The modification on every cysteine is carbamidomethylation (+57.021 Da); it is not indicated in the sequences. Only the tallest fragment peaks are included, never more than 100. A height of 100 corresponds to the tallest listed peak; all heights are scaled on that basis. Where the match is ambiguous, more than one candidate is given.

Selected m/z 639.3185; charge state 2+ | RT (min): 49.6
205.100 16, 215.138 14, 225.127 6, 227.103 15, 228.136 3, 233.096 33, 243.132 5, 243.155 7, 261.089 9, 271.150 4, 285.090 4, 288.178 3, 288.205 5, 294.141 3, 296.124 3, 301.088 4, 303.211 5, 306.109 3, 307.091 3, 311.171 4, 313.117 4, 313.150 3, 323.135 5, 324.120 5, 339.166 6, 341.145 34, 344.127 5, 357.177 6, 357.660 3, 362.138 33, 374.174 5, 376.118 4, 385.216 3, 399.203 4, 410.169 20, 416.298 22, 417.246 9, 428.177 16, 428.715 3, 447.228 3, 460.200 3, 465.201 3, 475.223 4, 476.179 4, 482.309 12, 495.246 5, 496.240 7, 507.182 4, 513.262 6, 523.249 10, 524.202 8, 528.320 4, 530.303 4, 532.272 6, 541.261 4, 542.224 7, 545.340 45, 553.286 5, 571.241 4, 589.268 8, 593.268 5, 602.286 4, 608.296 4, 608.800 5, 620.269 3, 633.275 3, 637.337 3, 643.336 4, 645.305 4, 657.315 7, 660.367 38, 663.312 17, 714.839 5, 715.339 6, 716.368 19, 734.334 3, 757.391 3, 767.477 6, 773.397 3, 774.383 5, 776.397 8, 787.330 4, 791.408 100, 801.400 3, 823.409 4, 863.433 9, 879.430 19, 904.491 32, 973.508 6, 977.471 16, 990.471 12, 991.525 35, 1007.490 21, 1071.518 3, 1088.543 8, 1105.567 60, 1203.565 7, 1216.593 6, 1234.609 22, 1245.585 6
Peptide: (+26)-MLQYGEQNIR
How sure: very low, 35%
Fragment annotation: 243.155 [a2], 271.150 [b2], 288.205 [y2], 385.216 [y3-17], 399.203 [b3], 495.246 [y8-18^2], 530.303 [y4], 716.368 [y6], 879.430 [y7], 990.471 [y8-17], 1007.490 [y8]

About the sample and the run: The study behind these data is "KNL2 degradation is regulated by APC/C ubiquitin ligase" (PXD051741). Species sampled: Arabidopsis thaliana. Experimental condition: extract: IgG bead affinity purification, in-gel tryptic digest. Digest: trypsin. MS instrument: maXis.